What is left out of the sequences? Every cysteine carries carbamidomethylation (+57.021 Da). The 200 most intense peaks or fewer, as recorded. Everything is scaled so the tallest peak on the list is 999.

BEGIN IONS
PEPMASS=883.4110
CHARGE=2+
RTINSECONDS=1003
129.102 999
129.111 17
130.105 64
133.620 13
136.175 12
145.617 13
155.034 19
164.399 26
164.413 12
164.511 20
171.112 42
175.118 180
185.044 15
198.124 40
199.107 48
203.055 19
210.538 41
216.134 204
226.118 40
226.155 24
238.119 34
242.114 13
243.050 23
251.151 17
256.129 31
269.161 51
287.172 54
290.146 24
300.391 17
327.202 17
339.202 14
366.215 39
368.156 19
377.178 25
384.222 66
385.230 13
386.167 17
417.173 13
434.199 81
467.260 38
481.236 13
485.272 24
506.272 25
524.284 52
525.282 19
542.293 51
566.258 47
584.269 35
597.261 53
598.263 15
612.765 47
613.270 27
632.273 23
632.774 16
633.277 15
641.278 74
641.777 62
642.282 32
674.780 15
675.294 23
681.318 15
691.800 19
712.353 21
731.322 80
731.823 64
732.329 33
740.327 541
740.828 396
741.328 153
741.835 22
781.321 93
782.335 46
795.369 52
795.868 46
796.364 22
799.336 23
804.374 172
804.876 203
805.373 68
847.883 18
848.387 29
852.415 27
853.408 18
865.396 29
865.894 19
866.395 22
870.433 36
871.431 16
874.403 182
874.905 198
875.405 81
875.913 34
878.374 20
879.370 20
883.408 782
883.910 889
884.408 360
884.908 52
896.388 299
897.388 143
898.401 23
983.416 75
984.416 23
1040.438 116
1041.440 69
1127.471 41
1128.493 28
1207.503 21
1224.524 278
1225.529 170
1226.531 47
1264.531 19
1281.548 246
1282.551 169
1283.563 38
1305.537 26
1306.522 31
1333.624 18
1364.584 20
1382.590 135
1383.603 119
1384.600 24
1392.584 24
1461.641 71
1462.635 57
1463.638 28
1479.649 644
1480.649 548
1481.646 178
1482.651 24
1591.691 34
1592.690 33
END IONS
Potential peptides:
1. ASKPTGPSGSPW(+15.99)YGSDR [90%]
Matched intensity: 84% | Bonds covered: 16 of 16 | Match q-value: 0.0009 | Residues the ladder does not order: none
Assigned peaks:
- 175.12: y1
- 290.15: y2
- 377.18: y3
- 434.20: y4
- 597.26: y5
- 799.34: y6
- 896.39: y7
- 983.42: y8
- 1040.44: y9
- 1127.47: y10
- 1224.52: y11
- 612.77: y11++
- 1281.55: y12
- 641.28: y12++
- 1382.59: y13
- 691.80: y13++
- 1479.65: y14
- 740.33: y14++
- 804.37: y15++
- 847.88: y16++
- 287.17: b3
- 384.22: b4
- 485.27: b5
- 542.29: b6
- 870.43: b10
- 1591.69: b16
- 417.17: y4-NH3
- 781.32: y6-H2O
- 878.37: y7-H2O
- 1207.50: y11-NH3
- 1264.53: y12-NH3
- 632.27: y12-H2O++
- 1364.58: y13-H2O
- 1461.64: y14-H2O
- 731.32: y14-H2O++
- 795.37: y15-H2O++
- 269.16: b3-H2O
- 366.22: b4-H2O
- 467.26: b5-H2O
- 524.28: b6-H2O
- 852.42: b10-H2O
- 853.41: b10-NH3
- 874.40: parent-H2O++
- 883.41: parent++
- 171.11: PT-CO internal
- 198.12: SK-H2O internal
- 199.11: PT internal
- 216.13: SK internal
- 226.16: KP internal
- 238.12: PTG-H2O internal
- 242.11: GPS internal
- 256.13: PTG internal
- 327.20: KPT internal
- 598.26: y5 isotope
- 613.27: y11++ isotope
- 632.77: y12-H2O++ isotope
- 633.28: y12-H2O++ 2nd isotope
- 641.78: y12++ isotope
- 642.28: y12++ 2nd isotope
- 731.82: y14-H2O++ isotope
- 732.33: y14-H2O++ 2nd isotope
- 740.83: y14++ isotope
- 741.33: y14++ 2nd isotope
- 741.84: y14++ 3rd isotope
- 795.87: y15-H2O++ isotope
- 796.36: y15-H2O++ 2nd isotope
- 804.88: y15++ isotope
- 805.37: y15++ 2nd isotope
- 848.39: y16++ isotope
- 871.43: b10 isotope
- 874.91: parent-H2O++ isotope
- 875.41: parent-H2O++ 2nd isotope
- 875.91: parent-H2O++ 3rd isotope
- 879.37: y7-H2O isotope
- 883.91: parent++ isotope
- 884.41: parent++ 2nd isotope
- 884.91: parent++ 3rd isotope
- 897.39: y7 isotope
- 984.42: y8 isotope
- 1041.44: y9 isotope
- 1225.53: y11 isotope
- 1226.53: y11 2nd isotope
- 1282.55: y12 isotope
- 1283.56: y12 2nd isotope
- 1383.60: y13 isotope
- 1384.60: y13 2nd isotope
- 1462.64: y14-H2O isotope
- 1463.64: y14-H2O 2nd isotope
- 1480.65: y14 isotope
- 1481.65: y14 2nd isotope
- 1482.65: y14 3rd isotope
- 1592.69: b16 isotope

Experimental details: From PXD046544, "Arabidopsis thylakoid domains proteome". The analysed material came from Arabidopsis thaliana. The sample: strain: Col-0; genotype: wild type; material: thylakoid grana fraction. Digestion protease: trypsin. Spectra from Q Exactive, fragmentation method HCD.